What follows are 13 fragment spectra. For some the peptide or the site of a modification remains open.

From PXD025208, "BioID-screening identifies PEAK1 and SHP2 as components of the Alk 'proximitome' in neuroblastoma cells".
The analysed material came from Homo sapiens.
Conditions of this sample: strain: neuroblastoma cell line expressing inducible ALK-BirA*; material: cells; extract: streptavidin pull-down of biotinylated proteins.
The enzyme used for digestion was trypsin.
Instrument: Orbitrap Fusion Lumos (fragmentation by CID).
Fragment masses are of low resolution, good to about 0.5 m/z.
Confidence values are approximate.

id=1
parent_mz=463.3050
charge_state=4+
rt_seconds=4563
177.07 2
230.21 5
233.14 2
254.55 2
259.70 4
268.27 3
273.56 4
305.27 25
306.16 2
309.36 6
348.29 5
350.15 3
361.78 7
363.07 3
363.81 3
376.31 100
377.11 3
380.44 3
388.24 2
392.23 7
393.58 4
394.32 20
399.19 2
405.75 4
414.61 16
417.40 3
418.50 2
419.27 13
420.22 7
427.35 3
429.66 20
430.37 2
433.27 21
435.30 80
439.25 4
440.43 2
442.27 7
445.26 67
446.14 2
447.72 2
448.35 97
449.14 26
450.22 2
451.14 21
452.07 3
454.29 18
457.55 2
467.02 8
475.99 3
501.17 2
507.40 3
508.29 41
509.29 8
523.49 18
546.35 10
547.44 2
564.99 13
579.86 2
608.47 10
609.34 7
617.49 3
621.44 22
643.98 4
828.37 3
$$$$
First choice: K[TMTpro]LAGILVELTGK[TMTpro]
Confidence: weak
Next best: [TMTpro]-KLAGILVELTGK[TMTpro], very weak
The doubt is over which residue is modified.
Protein match: Bifunctional ligase/repressor BirA (birA, P06709)
Annotated peaks (top candidate): 508.29 y2, 305.27 y3(2+), 546.35 b2, 394.32 b5(2+), 564.99 b8(2+), 621.44 b9(2+), 433.27 y1-H2O, 523.49 y7-H2O(2+), 608.47 y9-H2O(2+), 451.14 y1 or b6(2+), 509.29 y2 13C, 547.44 b2 13C

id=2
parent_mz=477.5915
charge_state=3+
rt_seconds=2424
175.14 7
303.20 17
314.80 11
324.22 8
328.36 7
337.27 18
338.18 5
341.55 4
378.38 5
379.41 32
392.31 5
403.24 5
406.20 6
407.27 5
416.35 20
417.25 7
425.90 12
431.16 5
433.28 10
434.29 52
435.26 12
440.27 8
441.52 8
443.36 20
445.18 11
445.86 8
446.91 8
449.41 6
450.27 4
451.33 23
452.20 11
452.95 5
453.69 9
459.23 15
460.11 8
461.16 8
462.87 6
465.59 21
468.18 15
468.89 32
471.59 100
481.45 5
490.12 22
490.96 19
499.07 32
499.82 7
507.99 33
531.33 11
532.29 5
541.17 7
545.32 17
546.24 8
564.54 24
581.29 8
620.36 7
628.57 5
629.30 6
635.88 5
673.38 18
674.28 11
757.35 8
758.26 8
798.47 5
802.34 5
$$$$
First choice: [TMTpro]-EPPEQELQR picked at isotope +1
Confidence: very strong
Explained intensity: 52%; Protein match: Retinitis pigmentosa 9 protein (RP9, Q8TA86); Order not fixed by the main ion series: none
Annotated peaks: 175.14 y1, 303.20 y2, 416.35 y3, 545.32 y4, 673.38 y5, 337.27 y5(2+), 802.34 y6, 499.07 y8(2+), 434.29 b1, 531.33 b2, 757.35 b4, 379.41 b4(2+), 443.36 b5(2+), 507.99 b6(2+), 564.54 b7(2+), 406.20 a1, 471.59 precursor-H2O(3+), 417.25 y3 13C, 435.26 b1 13C, 546.24 y4 13C

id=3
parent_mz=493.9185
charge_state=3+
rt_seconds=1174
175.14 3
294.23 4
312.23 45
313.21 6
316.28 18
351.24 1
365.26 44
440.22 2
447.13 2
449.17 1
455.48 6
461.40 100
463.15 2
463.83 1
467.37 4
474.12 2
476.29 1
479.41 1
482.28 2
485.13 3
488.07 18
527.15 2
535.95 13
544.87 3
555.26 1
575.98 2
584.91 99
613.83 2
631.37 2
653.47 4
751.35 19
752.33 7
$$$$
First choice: [TMTpro]-SRT[Phospho]PVQDHR
Confidence: strong
Next best: [TMTpro]-S[Phospho]RTPVQDHR, very weak
The doubt is over which residue is modified.
Precursor error: +1.4 ppm; Explained intensity: 81%; Protein match: Microtubule-associated protein 1B (MAP1B, P46821); Order not fixed by the main ion series: R2-T3, P4-V5, Q6-D7
Annotated peaks (top candidate): 175.14 y1, 312.23 y2, 555.26 y4, 751.35 y6, 544.87 y8(2+), 463.15 b5(2+), 584.91 b7(2+), 653.47 b8(2+), 294.23 y2-H2O, 631.37 b3-H3PO4, 316.28 b3-H3PO4(2+), 575.98 b7-H2O(2+), 535.95 b7-H3PO4(2+) or y8-H2O(2+), 461.40 precursor-H3PO4(3+), 488.07 precursor-H2O(3+), 752.33 y6 13C

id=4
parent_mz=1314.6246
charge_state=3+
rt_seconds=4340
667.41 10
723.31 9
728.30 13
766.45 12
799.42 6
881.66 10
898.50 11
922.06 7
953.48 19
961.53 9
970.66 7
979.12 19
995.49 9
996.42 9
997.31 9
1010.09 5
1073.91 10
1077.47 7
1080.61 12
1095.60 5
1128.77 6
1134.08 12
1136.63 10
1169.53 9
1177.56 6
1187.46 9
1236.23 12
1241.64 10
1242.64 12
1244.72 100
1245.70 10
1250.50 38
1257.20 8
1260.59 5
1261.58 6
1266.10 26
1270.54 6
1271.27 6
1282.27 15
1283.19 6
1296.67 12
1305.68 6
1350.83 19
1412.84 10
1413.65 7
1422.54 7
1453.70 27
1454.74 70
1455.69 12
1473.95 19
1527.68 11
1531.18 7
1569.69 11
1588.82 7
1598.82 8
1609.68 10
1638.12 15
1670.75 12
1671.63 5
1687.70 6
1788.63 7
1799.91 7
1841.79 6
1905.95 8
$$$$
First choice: [TMTpro]-ASAGHAVSIAQDDAGADDWETDPDFVN[Deamidated]DVSEK[TMTpro]
Confidence: strong
Precursor error: +3.7 ppm; Explained intensity: 56%; Protein match: Src substrate cortactin (CTTN, Q14247); Order not fixed by the main ion series: A1-H5, S8-I9, Q11-D12, G15-D17, P23-D24, S30-K32
Annotated peaks: 667.41 y3, 766.45 y4, 1095.60 y7, 1242.64 y8, 1454.74 y10, 1569.69 y11, 1670.75 y12, 1799.91 y13, 1422.54 y23(2+), 728.30 b5, 799.42 b6, 898.50 b7, 1169.53 b10, 1412.84 b12, 1527.68 b13, 1598.82 b14, 1841.79 b17, 979.12 b18(2+), 1136.63 b20(2+), 1187.46 b21(2+), 1244.72 b22(2+), 1350.83 b24(2+), 1473.95 b26(2+), 1531.18 b27(2+), 1588.82 b28(2+), 1638.12 b29(2+), 1077.47 y7-H2O, 1080.61 b9-H2O, 1455.69 y10 13C, 1671.63 y12 13C

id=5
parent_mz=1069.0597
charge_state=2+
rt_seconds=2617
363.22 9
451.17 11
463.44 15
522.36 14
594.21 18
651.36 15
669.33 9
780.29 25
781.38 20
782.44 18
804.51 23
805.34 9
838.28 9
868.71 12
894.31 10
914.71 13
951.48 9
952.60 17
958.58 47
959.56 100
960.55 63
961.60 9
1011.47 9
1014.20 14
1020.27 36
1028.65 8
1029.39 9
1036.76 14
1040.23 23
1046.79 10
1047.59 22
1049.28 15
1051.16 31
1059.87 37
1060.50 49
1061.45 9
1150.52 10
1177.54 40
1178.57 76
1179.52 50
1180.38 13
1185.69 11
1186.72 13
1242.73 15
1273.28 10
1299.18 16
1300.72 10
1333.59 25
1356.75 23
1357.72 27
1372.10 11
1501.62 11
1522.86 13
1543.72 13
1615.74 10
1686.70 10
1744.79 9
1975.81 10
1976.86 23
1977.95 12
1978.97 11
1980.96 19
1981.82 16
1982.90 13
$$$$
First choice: [TMTpro]-SAMGEGGGPEPGPANAK[TMTpro] picked at isotope +2
Confidence: weak
Next best: [TMTpro]-SAMGEGGGPEPGPAN[Deamidated]AK[TMTpro] picked at isotope +1, weak
Either deamidation, or the instrument picked a heavier isotope.
Protein match: Amyloid beta precursor protein binding family B member 1 (APBB1, O00213)
Annotated peaks (top candidate): 451.17 y1, 522.36 y2, 804.51 y5, 958.58 y7, 463.44 b2, 594.21 b3, 651.36 b4, 780.29 b5, 894.31 b7, 951.48 b8, 1177.54 b10, 1059.87 precursor-NH3(2+), 805.34 y5 13C

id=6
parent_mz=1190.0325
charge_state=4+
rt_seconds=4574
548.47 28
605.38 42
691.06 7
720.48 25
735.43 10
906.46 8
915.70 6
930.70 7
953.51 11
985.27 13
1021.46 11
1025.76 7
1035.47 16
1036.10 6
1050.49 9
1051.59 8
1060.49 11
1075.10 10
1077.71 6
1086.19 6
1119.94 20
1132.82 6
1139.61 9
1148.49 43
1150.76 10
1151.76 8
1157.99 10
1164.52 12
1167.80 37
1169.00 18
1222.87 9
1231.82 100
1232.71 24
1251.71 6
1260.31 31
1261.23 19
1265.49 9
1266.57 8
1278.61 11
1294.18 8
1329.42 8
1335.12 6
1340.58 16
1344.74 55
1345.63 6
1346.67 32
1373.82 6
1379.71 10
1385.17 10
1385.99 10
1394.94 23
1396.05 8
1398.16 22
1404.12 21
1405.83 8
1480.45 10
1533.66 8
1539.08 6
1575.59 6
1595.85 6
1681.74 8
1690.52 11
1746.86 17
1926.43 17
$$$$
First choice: [TMTpro]-NTNTPNNWDTAFGHPQAYQGPATGDDDDWDEDWDGPK[TMTpro] picked at isotope +1
Confidence: strong
Next best: [TMTpro]-NTNTPNNWDTAFGHPQAYQ[Deamidated]GPATGDDDDWDEDWDGPK[TMTpro], very weak
Either deamidation, or the instrument picked a heavier isotope.
Explained intensity: 47%; Protein match: Sorting nexin-9 (SNX9, Q9Y5X1); Order not fixed by the main ion series: N1-T4, P5-N7, W8-A11, G13-Q16, P21-A22, G24-D26, D28-W29, P36-K37
Annotated peaks (top candidate): 548.47 y2, 605.38 y3, 720.48 y4, 906.46 y5, 1021.46 y6, 1150.76 y7, 1265.49 y8, 1681.74 y11, 985.27 y14(2+), 1035.47 y15(2+), 1329.42 y21(2+), 1539.08 y25(2+), 735.43 b4, 1060.49 b7, 1533.66 b11, 1050.49 b16(2+), 1086.19 b17(2+), 1167.80 b18(2+), 1231.82 b19(2+), 1260.31 b20(2+), 1394.94 b23(2+), 1595.85 b27(2+), 1222.87 b19-H2O(2+), 1335.12 b22-H2O(2+), 1151.76 y7 13C, 1266.57 y8 13C

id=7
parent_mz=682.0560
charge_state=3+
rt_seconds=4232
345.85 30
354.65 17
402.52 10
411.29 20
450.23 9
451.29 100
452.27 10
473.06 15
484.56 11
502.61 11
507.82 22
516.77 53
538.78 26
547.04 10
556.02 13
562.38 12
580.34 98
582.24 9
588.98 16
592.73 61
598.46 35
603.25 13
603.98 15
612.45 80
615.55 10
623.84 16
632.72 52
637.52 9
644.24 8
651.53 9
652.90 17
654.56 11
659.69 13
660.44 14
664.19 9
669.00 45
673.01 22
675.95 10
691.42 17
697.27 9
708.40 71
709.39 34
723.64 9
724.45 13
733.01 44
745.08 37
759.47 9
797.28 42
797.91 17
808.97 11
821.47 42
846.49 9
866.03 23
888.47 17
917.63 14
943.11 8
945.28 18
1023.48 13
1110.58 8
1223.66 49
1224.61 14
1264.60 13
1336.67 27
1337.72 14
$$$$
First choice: ISINQALQHAFIQEK[TMTpro]
Confidence: very strong
Precursor error: +1.2 ppm; Explained intensity: 53%; Protein match: Serine/threonine-protein kinase PRP4 homolog (PRP4K, Q13523); Order not fixed by the main ion series: I1-S2, A6-L7, H9-A10
Annotated peaks: 451.29 y1, 580.34 y2, 708.40 y3, 354.65 y3(2+), 821.47 y4, 588.98 y7(2+), 652.90 y8(2+), 745.08 y10(2+), 808.97 y11(2+), 866.03 y12(2+), 615.55 y13(3+), 538.78 b10(2+), 1223.66 b11, 612.45 b11(2+), 1336.67 b12, 669.00 b12(2+), 733.01 b13(2+), 797.28 b14(2+), 411.29 y4(2+) or b4-NH3, 452.27 y1 13C, 1224.61 b11 13C, 1337.72 b12 13C

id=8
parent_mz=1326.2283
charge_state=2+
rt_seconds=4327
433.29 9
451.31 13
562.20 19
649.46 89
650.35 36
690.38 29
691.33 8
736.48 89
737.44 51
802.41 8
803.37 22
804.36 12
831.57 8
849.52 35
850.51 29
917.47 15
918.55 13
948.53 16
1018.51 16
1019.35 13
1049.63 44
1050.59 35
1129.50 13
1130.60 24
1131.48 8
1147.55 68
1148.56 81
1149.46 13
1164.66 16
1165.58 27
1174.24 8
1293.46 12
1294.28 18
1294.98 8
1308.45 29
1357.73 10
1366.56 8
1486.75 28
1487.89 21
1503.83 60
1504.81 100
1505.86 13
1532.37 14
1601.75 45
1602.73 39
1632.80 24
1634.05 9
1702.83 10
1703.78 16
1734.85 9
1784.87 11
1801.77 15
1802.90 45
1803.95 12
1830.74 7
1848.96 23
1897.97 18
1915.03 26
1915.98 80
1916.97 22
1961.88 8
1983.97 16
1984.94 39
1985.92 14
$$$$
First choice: [TMTpro]-QEQINTEPLEDTVLSPTK[TMTpro] picked at isotope +1
Confidence: very strong
Explained intensity: 64%; Protein match: DNA-directed RNA polymerase I subunit RPA34 (POLR1G, O15446); Order not fixed by the main ion series: P8-L9, P16-T17
Annotated peaks: 451.31 y1, 649.46 y3, 736.48 y4, 849.52 y5, 948.53 y6, 1049.63 y7, 1164.66 y8, 1503.83 y11, 1632.80 y12, 433.29 b1, 562.20 b2, 690.38 b3, 803.37 b4, 917.47 b5, 1018.51 b6, 1147.55 b7, 1357.73 b9, 1486.75 b10, 1601.75 b11, 1702.83 b12, 1801.77 b13, 1915.03 b14, 831.57 y5-H2O, 1129.50 b7-H2O, 1130.60 b7-NH3, 1784.87 b13-NH3, 1897.97 b14-NH3, 1983.97 b15-H2O, 1984.94 b15-NH3, 650.35 y3 13C, 691.33 b3 13C, 737.44 y4 13C, 804.36 b4 13C, 1019.35 b6 13C, 1050.59 y7 13C, 1131.48 b7-NH3 13C, 1487.89 b10 13C, 1602.73 b11 13C, 1985.92 b15-NH3 13C

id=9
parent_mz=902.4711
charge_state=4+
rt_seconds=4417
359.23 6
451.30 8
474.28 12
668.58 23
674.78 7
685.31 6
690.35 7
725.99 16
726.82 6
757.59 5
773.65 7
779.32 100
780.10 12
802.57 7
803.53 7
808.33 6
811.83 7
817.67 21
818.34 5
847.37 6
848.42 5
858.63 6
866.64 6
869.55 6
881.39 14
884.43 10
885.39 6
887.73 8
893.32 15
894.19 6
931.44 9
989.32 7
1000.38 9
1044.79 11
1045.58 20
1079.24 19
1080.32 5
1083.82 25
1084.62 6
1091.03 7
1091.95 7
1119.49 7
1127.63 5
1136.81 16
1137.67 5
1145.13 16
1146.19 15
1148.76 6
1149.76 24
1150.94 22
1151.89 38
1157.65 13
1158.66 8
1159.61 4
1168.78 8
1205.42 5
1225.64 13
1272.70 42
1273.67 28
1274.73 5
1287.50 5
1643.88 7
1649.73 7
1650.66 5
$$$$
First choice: [TMTpro]-QEQLQLIN[Deamidated]NQLREEDDK[TMTpro]WQDDLAR
Confidence: weak
Next best: [TMTpro]-QEQLQLINN[Deamidated]QLREEDDK[TMTpro]WQDDLAR, very weak; [TMTpro]-QEQLQLINNQ[Deamidated]LREEDDK[TMTpro]WQDDLAR, very weak
The doubt is over which residue is modified.
Annotated peaks (top candidate): 359.23 y3, 474.28 y4, 668.58 y8(2+), 725.99 y9(2+), 779.32 y16(3+), 1225.64 y17(2+), 817.67 y17(3+), 690.35 b3, 931.44 b5, 1157.65 b7, 1272.70 b8, 1079.24 b15(2+), 1136.81 b16(2+), 1045.58 b20(3+), 1083.82 b21(3+), 1145.13 b23(3+), 1127.63 b16-H2O(2+), 1158.66 b7 13C, 1273.67 b8 13C

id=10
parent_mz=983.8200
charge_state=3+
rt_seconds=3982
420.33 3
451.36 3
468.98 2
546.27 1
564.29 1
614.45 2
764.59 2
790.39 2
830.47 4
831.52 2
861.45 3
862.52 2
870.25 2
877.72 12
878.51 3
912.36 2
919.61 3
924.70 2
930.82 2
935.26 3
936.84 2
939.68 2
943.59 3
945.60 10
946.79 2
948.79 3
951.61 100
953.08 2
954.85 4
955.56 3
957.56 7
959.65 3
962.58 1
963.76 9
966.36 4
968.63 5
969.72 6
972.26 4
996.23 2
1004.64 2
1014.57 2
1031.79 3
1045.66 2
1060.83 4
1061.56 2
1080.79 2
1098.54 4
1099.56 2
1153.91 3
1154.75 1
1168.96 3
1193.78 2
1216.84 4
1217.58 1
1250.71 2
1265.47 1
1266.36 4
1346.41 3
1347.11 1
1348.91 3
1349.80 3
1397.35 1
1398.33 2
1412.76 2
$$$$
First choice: [TMTpro]-DGSPEAPAS[Phospho]PEREEVALSEYK[TMTpro]
Confidence: strong
Precursor error: +2.7 ppm; Explained intensity: 57%; Protein match: Microtubule-associated protein 2 (MAP2, P11137); Order not fixed by the main ion series: G2-E5, P7-S9, P10-V15, S18-E19
Annotated peaks: 451.36 y1, 614.45 y2, 830.47 y4, 943.59 y5, 1014.57 y6, 877.72 y12(2+), 1080.79 y16(2+), 420.33 b1, 790.39 b5, 861.45 b6, 968.63 b15(2+), 1031.79 y16-H3PO4(2+), 1216.84 y20-H3PO4(2+), 1098.54 b9-H3PO4, 919.61 b15-H3PO4(2+), 954.85 b16-H3PO4(2+), 951.61 precursor-H3PO4(3+), 831.52 y4 13C, 862.52 b6 13C, 1099.56 b9-H3PO4 13C

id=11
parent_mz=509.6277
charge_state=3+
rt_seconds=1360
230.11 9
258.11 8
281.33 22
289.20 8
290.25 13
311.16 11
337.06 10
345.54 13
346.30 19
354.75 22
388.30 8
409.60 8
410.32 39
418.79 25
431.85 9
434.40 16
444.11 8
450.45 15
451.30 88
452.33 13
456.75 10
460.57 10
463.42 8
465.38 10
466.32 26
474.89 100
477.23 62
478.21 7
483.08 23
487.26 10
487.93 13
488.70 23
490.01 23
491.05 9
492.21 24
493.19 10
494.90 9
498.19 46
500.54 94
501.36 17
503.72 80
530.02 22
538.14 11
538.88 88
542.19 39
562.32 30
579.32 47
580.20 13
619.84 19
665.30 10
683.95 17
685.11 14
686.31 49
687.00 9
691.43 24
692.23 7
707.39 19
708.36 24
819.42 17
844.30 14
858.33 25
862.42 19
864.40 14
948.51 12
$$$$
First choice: K[TMTpro]EEQEQK[TMTpro]
Confidence: moderate
Annotated peaks: 451.30 y1, 579.32 y2, 290.25 y2(2+), 708.36 y3, 354.75 y3(2+), 418.79 y4(2+), 562.32 b2, 346.30 b3(2+), 819.42 b4, 410.32 b4(2+), 948.51 b5, 474.89 b5(2+), 538.88 b6(2+), 503.72 precursor-H2O(3+), 452.33 y1 13C, 580.20 y2 13C

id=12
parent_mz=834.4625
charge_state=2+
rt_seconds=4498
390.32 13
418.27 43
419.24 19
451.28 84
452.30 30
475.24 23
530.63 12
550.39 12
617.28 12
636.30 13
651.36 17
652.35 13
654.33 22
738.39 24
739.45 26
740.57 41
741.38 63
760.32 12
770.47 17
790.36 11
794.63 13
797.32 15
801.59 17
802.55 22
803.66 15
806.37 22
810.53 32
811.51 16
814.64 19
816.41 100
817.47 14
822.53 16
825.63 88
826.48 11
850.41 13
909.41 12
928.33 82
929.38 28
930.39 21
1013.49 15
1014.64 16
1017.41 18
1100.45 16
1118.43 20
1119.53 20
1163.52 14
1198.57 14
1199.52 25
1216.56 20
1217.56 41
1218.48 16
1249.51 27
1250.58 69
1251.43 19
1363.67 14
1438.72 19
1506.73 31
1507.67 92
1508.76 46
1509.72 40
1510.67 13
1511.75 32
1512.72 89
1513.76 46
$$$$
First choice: [TMTpro]-ISC[Methylthio]FQ[Deamidated]STVK[TMTpro]
Confidence: weak
Next best: [TMTpro]-ISC[Methylthio]FQSTVK[TMTpro] picked at isotope +1, very weak
Either deamidation, or the instrument picked a heavier isotope.
Protein match: WD repeat-containing protein 41 (WDR41, Q9HAD4)
Annotated peaks (top candidate): 451.28 y1, 550.39 y2, 651.36 y3, 738.39 y4, 1014.64 y6, 1163.52 y7, 1250.58 y8, 418.27 b1, 654.33 b3, 1017.41 b6, 1118.43 b7, 1217.56 b8, 850.41 y5-NH3, 636.30 b3-H2O, 1100.45 b7-H2O, 1199.52 b8-H2O, 390.32 a1, 825.63 precursor-H2O(2+), 452.30 y1 13C, 1218.48 b8 13C, 1251.43 y8 13C

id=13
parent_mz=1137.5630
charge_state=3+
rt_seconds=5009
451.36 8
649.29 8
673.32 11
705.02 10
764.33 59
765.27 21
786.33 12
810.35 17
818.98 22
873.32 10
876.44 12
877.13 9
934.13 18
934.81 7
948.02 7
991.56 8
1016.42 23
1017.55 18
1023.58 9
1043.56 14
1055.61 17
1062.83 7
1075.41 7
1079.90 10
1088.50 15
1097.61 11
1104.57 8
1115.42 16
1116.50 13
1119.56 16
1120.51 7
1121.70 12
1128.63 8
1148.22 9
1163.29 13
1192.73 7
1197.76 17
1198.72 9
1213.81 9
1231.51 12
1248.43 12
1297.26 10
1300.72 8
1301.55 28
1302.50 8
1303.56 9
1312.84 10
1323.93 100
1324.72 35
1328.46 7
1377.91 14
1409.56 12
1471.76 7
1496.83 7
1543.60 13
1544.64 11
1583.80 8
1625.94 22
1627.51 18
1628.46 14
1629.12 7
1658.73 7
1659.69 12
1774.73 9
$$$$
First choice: [TMTpro]-NMVDPK[TMTpro]DIDDDLEGEVTEEC[Methylthio]GK[TMTpro] picked at isotope +1
Confidence: very strong
Explained intensity: 50%; Protein match: Poly(U)-binding-splicing factor PUF60 (PUF60, Q9UHX1); Order not fixed by the main ion series: N1-V3, P5-D7, I8-D9, L12-E13, G14-E15, E19-G21
Annotated peaks: 451.36 y1, 786.33 y4, 1016.42 y6, 1115.42 y7, 1301.55 y9, 1543.60 y11, 1658.73 y12, 1323.93 y18(2+), 649.29 b3, 764.33 b4, 705.02 b7(2+), 818.98 b9(2+), 876.44 b10(2+), 934.13 b11(2+), 1148.22 b15(2+), 1197.76 b16(2+), 1248.43 b17(2+), 1312.84 b18(2+), 1303.56 b18-H2O(2+), 765.27 b4 13C, 1017.55 y6 13C, 1116.50 y7 13C, 1302.50 y9 13C, 1544.64 y11 13C